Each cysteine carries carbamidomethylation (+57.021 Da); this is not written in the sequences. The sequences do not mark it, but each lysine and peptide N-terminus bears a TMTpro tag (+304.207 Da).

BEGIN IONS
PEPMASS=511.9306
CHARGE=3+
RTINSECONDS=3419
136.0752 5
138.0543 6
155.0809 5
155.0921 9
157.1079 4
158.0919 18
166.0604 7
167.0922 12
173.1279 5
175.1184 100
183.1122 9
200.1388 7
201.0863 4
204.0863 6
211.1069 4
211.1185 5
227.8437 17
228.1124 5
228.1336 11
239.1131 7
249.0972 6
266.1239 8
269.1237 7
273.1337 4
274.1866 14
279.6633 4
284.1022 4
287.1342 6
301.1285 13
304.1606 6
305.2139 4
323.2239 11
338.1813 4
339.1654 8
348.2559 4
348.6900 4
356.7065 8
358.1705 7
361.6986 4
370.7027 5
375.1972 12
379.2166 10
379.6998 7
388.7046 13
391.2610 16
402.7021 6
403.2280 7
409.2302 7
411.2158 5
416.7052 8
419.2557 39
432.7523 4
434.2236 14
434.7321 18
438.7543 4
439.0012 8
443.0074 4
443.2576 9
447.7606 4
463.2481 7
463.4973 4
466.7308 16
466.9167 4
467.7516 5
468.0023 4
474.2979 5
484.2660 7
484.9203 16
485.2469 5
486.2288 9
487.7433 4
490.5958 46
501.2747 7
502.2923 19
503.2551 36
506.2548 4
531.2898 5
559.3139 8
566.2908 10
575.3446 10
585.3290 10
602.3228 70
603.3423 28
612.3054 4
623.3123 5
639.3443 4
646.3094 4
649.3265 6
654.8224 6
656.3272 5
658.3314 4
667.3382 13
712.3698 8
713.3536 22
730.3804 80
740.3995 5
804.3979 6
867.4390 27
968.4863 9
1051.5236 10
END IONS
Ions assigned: y1 +R = 175.1184; y2 +E = 304.1606; y3 +A = 375.1972; y4 +Q = 503.2551; y5 +V = 602.3228; y6 +Q = 730.3804; y7 +H = 867.4390; y7++ = 434.2236; y8 +T = 968.4863; b1 +N = 419.2557; b2 +M(ox) = 566.2908; b3 +T = 667.3382; b4 +H = 804.3979; b4++ = 402.7021; b5++ +Q = 466.7308; y1-H2O = 157.1079; y1-NH3 = 158.0919; y2-NH3 = 287.1342; y3-NH3 = 358.1705; y4-H2O = 485.2469; y4-NH3 = 486.2288; y6-H2O = 712.3698; y6-NH3 = 713.3536; y9-CH4SO = 1051.5236; b2-CH4SO = 502.2923; b3-CH4SO = 603.3423; b3-H2O = 649.3265; b4-CH4SO = 740.3995; a1 = 391.2610; a3 = 639.3443; precursor-CH4SO+++ = 490.5958; precursor-NH3+++ = 506.2548; int QV-CO = 200.1388; int AE = 201.0863; int TH-CO = 211.1185; int QV = 228.1336; int TH = 239.1131; int HQ = 266.1239; intact tag = 305.2139
Match: NM(ox)THQVQAER (0.99)
Mods: oxidation on M2; Monoisotopic mass: 1532.7690 Da; Precursor mass error: +0.6 ppm; Explained intensity: 63%; Backbone bonds with an ion: 9 of 9; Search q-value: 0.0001; Protein: Serine/threonine-protein kinase greatwall (MASTL, Q96GX5); Organism: Homo sapiens; Order taken from the database: none

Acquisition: Source species: Homo sapiens. Enzymatic digestion was performed using trypsin. The data were collected using HCD fragmentation.